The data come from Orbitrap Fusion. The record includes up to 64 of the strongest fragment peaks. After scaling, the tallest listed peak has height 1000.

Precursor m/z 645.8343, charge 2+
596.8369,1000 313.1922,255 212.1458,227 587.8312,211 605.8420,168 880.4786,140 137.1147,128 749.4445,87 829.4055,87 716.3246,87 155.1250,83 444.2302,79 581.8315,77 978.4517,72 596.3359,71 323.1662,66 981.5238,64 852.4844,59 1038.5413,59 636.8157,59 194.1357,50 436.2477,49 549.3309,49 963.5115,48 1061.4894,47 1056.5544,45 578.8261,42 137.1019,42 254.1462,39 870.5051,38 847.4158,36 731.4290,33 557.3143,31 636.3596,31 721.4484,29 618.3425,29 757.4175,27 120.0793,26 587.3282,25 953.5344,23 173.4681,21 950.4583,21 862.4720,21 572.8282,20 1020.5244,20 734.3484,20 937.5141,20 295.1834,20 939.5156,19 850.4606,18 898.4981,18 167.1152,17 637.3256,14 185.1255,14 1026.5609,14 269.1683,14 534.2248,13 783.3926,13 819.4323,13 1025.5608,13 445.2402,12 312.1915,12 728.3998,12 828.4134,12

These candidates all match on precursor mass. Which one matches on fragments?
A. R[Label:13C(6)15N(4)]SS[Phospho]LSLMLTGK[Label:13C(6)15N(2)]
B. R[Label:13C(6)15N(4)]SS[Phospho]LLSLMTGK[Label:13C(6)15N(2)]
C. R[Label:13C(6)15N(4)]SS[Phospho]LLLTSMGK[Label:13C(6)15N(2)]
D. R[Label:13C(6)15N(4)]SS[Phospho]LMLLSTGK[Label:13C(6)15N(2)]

B (R[Label:13C(6)15N(4)]SS[Phospho]LLSLMTGK[Label:13C(6)15N(2)]). For the b and y ions, the match counts are 10 for A, 12 for B, 6 for C and 8 for D.

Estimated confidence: high, 90%
Close rivals: R[Label:13C(6)15N(4)]S[Phospho]SLLSLMTGK[Label:13C(6)15N(2)] [very low, 5%]
Assignments for the first candidate:
precursor-H3PO4++	596.84
y3+	313.19
y2+	212.15
b8-H3PO4+	880.48
y1-H2O+	137.11
b7-H3PO4+	749.44
b7-H2O+	829.41
b6-H2O+	716.32
y1+	155.13
y4+	444.23
b8+	978.45
b3-H3PO4+	323.17
b9-H3PO4+	981.52
b10-H3PO4+	1038.54
precursor-H2O++	636.82
y2-H2O+	194.14
b4-H3PO4+	436.25
b5-H3PO4+	549.33
b9-H2O+	1061.49
b2+	254.15
y8+	870.51
b7+	847.42
y5+	557.31
b6-H3PO4+	636.36
y7+	757.42
a8+	950.46
b6+	734.35
y3-H2O+	295.18
precursor-H2O++ M+1	637.33
y10-H3PO4+	1026.56
b4+	534.22
a7+	819.43
internal LSLM	445.24